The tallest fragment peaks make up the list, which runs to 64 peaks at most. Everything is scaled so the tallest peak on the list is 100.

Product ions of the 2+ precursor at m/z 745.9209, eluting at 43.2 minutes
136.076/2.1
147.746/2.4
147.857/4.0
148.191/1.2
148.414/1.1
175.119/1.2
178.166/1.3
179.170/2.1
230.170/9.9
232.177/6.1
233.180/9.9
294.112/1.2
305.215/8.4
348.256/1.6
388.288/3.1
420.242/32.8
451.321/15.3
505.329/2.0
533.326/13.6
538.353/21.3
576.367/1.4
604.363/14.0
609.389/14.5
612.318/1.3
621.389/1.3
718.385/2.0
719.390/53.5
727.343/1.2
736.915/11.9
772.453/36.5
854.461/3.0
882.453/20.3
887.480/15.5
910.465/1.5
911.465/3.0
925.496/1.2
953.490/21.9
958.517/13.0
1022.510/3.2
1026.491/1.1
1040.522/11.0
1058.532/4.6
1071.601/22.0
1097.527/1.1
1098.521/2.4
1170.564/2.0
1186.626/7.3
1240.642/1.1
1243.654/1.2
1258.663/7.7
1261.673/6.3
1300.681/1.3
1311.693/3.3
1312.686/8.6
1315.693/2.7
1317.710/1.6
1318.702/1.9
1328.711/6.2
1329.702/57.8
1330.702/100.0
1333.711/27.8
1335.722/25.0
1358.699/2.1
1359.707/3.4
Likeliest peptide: [TMTpro]-DLADYASK[TMTpro] (very high)
Mods: a TMTpro tag on the N-terminus and a TMTpro tag on K8 | Chemical formula: C54[13C]14H109N11[15N]4O21 | Theoretical neutral mass: 1489.8274 Da | Error: -0.1 ppm | Matched intensity: 51% | Bonds covered: 7 of 7 | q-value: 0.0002 | Protein: Ubiquitin conjugation factor E4 (Ube4a, G3X9Y5) | Position in protein: 786-793 | Precursor neutral mass: 1489.827 Da | Stretches of unproven order: none
Fragment assignments: Imm-Y 136.076; tag ion 305.215; b1 420.242; y1 451.321; a2 505.329; b2 533.326; y2 538.353; a3 576.367; b3 604.363; y3 609.389; b4 719.390; p-H2O++ 736.915; y4 772.453; a5 854.461; b5 882.453; y5 887.480; a6 925.496; b6 953.490; y6 958.517; b7-H2O 1022.510; b7 1040.522; y7 1071.601

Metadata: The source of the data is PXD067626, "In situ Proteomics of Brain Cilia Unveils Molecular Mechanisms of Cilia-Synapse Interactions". Sample origin: Mus musculus. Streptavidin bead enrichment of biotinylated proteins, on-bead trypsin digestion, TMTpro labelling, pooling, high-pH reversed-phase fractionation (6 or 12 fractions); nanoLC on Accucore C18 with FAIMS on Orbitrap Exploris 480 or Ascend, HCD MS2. The sample: extract: streptavidin-enriched biotinylated proteins; fraction: fraction 5. Protein cleavage by trypsin. These are HCD spectra.